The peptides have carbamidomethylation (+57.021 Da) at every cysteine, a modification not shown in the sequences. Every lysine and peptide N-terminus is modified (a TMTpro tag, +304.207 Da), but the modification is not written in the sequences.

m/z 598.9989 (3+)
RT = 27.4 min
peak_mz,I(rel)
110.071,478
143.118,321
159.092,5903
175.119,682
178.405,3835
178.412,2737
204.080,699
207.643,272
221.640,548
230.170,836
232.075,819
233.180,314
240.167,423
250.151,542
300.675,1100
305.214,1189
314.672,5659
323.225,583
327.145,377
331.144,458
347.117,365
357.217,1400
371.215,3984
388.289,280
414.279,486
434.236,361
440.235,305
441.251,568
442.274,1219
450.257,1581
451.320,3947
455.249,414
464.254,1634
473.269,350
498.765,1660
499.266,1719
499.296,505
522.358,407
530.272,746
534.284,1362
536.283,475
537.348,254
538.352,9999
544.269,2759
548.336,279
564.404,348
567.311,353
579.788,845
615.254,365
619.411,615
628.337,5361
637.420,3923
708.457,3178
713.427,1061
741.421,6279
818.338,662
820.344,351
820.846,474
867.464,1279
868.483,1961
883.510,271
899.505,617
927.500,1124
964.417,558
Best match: HGELWCAVSK (99%)
Molecular formula: C68[13C]14H129N17[15N]4O21S; Matched intensity: 70%; Cleavages seen: 9 of 9; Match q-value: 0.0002; Neutral mass: 1793.975 Da
Ion assignments: 110.071 (Imm-H), 159.092 (Imm-W), 204.080 (internal CA-CO), 221.640 (b1++), 232.075 (internal CA), 250.151 (b2++), 305.214 (tag ion), 314.672 (b3++), 331.144 (internal CAV), 347.117 (internal WC), 371.215 (b4++), 414.279 (a1), 442.274 (b1), 451.320 (y1), 455.249 (b5-H2O++), 464.254 (b5++), 499.296 (b2), 538.352 (y2), 544.269 (b6++), 579.788 (b7++), 619.411 (y3-H2O), 628.337 (b3), 637.420 (y3), 708.457 (y4), 713.427 (a4), 741.421 (b4), 868.483 (y5), 899.505 (a5), 927.500 (b5)

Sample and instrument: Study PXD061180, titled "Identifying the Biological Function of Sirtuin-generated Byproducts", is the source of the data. The biological source of the sample is Homo sapiens. Conditions of this sample: strain: HCT116; material: cell lysate; extract: soluble fraction after 48-58 °C heat gradient; multiplexed treatments: water control, O-acetyl-ADP-ribose, ADP-ribose, nicotinamide, NAD, AMP (1 mM each). Digestion was done with trypsin. Peptides were fragmented with HCD and the spectra were recorded on Orbitrap Fusion Lumos.